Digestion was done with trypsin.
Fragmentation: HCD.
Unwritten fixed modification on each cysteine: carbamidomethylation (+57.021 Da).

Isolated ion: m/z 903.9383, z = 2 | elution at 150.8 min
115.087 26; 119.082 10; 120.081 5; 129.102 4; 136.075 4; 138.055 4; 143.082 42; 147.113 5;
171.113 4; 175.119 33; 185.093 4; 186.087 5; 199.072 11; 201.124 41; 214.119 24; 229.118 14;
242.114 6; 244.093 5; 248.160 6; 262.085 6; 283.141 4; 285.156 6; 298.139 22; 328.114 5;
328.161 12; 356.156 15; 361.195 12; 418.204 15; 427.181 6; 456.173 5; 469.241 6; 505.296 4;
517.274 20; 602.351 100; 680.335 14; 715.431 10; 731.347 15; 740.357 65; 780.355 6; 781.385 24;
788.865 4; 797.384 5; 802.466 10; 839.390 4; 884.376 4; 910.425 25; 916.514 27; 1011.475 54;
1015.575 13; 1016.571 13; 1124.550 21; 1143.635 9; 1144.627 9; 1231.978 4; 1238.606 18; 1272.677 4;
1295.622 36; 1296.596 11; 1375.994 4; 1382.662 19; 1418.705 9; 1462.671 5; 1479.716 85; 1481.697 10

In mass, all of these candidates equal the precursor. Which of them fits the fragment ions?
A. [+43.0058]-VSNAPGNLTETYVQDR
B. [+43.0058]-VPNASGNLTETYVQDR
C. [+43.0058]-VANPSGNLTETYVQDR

The peptide is [+43.0058]-VANPSGNLTETYVQDR (C).

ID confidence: 0.99
Fragment assignments:
| m/z | ion |
|---|---|
| 175.119 | y1 +R |
| 418.204 | y3 +QD |
| 517.274 | y4 +V |
| 680.335 | y5 +Y |
| 781.385 | y6 +T |
| 910.425 | y7 +E |
| 1011.475 | y8 +T |
| 1124.550 | y9 +L |
| 1238.606 | y10 +N |
| 1295.622 | y11 +G |
| 1382.662 | y12 +S |
| 1479.716 | y13 +P |
| 740.357 | y13^2+ |
| 797.384 | y14^2+ +N |
| 143.082 | b1 +[+43.0058]-V |
| 214.119 | b2 +A |
| 328.161 | b3 +N |
| 1462.671 | y13-NH3 |
| 731.347 | y13-H2O^2+ |
| 788.865 | y14-NH3^2+ |
| 115.087 | a1 |
| 185.093 | int. PS |
| 186.087 | int. AN |
| 242.114 | int. PSG |
| 244.093 | int. QD |
| 283.141 | int. ANP |
| 285.156 | int. GNL |
| 356.156 | int. NPSG |
| 469.241 | int. PSGNL |
| 136.075 | immonium Y |